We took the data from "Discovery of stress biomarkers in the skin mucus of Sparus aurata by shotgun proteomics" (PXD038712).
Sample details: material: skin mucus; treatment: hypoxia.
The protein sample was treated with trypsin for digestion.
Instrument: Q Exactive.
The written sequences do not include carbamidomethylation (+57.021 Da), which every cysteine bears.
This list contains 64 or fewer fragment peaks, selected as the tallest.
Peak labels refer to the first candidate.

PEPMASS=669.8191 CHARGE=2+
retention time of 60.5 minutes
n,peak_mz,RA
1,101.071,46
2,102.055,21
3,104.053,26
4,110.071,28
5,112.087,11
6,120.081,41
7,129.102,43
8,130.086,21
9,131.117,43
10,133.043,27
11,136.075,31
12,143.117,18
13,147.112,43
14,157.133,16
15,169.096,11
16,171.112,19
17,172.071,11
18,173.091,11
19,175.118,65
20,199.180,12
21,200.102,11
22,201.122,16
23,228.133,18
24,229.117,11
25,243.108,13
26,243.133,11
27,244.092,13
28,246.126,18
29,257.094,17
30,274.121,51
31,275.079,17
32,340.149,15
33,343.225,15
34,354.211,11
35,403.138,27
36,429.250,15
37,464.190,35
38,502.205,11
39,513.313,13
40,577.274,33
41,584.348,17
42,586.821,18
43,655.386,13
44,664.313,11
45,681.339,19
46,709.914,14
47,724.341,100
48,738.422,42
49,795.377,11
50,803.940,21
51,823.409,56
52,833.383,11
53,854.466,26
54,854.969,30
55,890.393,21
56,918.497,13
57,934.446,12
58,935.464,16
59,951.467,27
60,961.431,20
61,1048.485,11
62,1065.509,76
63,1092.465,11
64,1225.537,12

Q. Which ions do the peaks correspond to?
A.
mz,ion
724.341,y5
1065.509,y8
175.118,y1
823.409,y6
274.121,b2
101.071,immonium Q
120.081,immonium F
464.190,y3
577.274,y4
133.043,immonium C(cam)
403.138,internal CNQ
951.467,y7
102.055,immonium E
246.126,a2
1225.537,y9
934.446,y7-NH3
1048.485,y8-NH3
112.087,immonium R-NH3
502.205,internal CNQV

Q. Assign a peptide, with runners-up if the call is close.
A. ICNQVFICER
Chance of being right: 99%
Could also be: none found

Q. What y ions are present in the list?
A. y1, y3, y4, y5, y6, y7, y8 and y9.

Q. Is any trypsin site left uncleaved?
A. Zero missed sites.